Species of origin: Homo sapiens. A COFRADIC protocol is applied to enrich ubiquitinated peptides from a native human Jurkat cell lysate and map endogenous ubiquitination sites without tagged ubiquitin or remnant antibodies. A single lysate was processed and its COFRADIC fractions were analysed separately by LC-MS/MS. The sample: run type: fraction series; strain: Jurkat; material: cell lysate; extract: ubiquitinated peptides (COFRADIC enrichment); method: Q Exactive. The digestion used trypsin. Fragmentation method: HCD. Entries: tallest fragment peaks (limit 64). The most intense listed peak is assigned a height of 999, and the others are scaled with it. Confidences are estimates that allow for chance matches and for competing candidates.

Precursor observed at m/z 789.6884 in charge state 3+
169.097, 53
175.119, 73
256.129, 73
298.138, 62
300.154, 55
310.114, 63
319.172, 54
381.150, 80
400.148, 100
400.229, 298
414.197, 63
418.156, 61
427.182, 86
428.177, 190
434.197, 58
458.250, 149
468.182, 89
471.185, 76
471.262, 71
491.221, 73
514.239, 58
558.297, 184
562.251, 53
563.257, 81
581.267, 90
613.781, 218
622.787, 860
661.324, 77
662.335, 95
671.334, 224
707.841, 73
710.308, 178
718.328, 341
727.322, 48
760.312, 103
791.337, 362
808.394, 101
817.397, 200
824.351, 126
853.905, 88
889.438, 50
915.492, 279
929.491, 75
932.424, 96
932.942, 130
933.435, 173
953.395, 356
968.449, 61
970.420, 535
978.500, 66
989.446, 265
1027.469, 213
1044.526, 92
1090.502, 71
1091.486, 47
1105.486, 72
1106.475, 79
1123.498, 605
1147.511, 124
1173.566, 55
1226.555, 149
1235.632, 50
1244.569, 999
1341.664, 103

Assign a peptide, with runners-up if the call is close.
{"GDHASLENEK(ac)PGTGDVC(cam)SAPAGR": "strong, 90%"}

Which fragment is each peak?
169.097: int. AP, 175.119: y1, 256.129: int. PGT, 300.154: int. EK(ac), 310.114: b3, 381.150: b4, 400.229: y4, 414.197: int. NEK(ac), 428.177: int. PGTGD, 468.182: b5, 471.262: y5, 558.297: y6, 562.251: b10^2, 563.257: b6-18, 581.267: b6, 613.781: y13-18^2, 622.787: y13^2, 707.841: y14^2, 710.308: b7, 718.328: y7, 817.397: y8, 824.351: b8, 932.424: y9, 953.395: b9, 989.446: y10, 1090.502: y11, 1105.486: b10-18, 1106.475: b10-17, 1123.498: b10, 1147.511: y12, 1226.555: y13-18, 1244.569: y13

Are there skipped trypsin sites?
Zero.

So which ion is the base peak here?
m/z 1244.569, ion y13, the last 13 residues (PGTGDVCSAPAGR), charge 1+.

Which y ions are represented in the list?
y1, y4, y5, y6, y7, y8, y9, y10, y11, y12, y13 and y14.

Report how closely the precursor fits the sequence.
Against the calculated m/z of 789.6925, the error is -5.2 ppm.